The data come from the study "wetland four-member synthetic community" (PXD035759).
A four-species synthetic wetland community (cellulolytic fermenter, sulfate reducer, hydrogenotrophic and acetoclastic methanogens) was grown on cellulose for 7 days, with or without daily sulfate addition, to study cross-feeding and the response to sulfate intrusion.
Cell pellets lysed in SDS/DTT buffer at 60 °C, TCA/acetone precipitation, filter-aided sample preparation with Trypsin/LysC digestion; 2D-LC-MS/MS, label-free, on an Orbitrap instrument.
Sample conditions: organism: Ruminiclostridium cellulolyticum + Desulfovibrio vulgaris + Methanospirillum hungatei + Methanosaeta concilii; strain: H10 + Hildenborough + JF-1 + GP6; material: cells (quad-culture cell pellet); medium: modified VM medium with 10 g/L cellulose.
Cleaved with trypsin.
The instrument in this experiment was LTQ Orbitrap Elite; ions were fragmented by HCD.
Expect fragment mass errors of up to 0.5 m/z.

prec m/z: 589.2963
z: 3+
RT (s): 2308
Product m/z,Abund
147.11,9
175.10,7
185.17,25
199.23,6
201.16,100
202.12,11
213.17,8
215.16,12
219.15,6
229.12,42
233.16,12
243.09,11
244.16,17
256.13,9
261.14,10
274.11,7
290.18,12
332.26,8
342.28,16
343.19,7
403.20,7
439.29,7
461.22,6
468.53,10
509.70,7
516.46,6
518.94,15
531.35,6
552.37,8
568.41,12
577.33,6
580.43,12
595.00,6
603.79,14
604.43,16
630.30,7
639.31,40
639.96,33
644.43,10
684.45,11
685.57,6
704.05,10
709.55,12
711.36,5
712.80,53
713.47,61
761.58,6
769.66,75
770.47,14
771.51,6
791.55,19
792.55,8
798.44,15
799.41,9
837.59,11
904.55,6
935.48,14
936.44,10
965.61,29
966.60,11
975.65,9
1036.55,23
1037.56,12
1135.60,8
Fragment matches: 147.11 is y(1)+ +K | 461.22 is y(4)+ +ANE | 711.36 is y(6)+ +SY | 798.44 is y(7)+ +S | 935.48 is y(8)+ +H | 468.53 is y(8)++ | 1036.55 is y(9)+ +T | 518.94 is y(9)++ | 1135.60 is y(10)+ +V | 568.41 is y(10)++ | 603.79 is y(11)++ +A | 639.31 is y(12)++ +A | 712.80 is y(13)++ +F | 769.66 is y(14)++ +I | 229.12 is b(2)+ +DI | 342.28 is b(3)+ +I | 509.70 is y(9)-H2O++ | 595.00 is y(11)-H2O++ | 630.30 is y(12)-H2O++ | 704.05 is y(13)-H2O++ | 644.43 is b(12)-H2O++ | 201.16 is a(2)+ | 799.41 is y(7)+ isotope | 936.44 is y(8)+ isotope | 1037.56 is y(9)+ isotope
Likeliest peptide: DIIFAAVTHSSYANEK
Assignment confidence: probable
Elemental formula: C79H120N20O26
Precursor error: -0.7 ppm
Share of listed intensity explained: 52%
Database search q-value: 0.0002
From protein: Ribonuclease 3 (rnc, B8I7R0)
Residues: 25-40
Species: Ruminiclostridium cellulolyticum